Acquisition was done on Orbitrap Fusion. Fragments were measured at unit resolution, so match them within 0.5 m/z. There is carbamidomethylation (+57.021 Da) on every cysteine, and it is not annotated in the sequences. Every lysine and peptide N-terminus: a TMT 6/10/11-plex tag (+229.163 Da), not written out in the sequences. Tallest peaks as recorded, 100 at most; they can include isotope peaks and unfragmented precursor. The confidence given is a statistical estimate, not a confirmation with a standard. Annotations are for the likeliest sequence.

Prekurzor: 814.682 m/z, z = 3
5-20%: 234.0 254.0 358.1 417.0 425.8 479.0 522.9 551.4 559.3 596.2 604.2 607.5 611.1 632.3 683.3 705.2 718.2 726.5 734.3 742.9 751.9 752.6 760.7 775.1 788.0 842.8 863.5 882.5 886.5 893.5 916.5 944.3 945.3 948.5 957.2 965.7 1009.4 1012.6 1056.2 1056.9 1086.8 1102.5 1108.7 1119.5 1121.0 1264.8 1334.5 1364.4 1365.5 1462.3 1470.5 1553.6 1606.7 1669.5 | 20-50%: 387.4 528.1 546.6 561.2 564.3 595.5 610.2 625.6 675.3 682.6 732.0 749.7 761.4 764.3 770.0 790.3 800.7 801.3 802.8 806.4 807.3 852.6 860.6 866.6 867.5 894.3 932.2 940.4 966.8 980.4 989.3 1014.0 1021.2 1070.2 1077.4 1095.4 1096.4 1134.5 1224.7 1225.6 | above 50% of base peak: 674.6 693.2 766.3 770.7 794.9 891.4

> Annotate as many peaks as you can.
674.6	b8(2+)
766.3	b10-H2O(2+)
693.2	y5
806.4	y6
866.6	b12-H2O(2+)
682.6	b9-H3PO4(2+)
1095.4	y9
564.3	y4
732.0	b9(2+)
1021.2	b15-H3PO4(2+)
940.4	b5
1134.5	b16(2+)
770.0	b11-H3PO4(2+)
625.6	b8-H3PO4(2+)
387.4	b4(2+)
980.4	y8
1070.2	b15(2+)
610.2	b3 or b7(2+)
1224.7	y10
807.3	y6 iso1
751.9	y12(2+)
893.5	y7
726.5	b10-H3PO4(2+)
358.1	b1
1669.5	y13
1462.3	b9
775.1	b10(2+)

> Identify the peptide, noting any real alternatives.
QHDYS[+79.9663]DYEDSSLEFLER, 99%

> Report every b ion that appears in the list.
b1, b4, b5, b8, b9, b10, b15 and b16.

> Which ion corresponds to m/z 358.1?
mz=358.1; ion=b1; description=the first residue (Q), charge 1+

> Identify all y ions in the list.
y4, y5, y6, y7, y8, y9, y10, y12 and y13.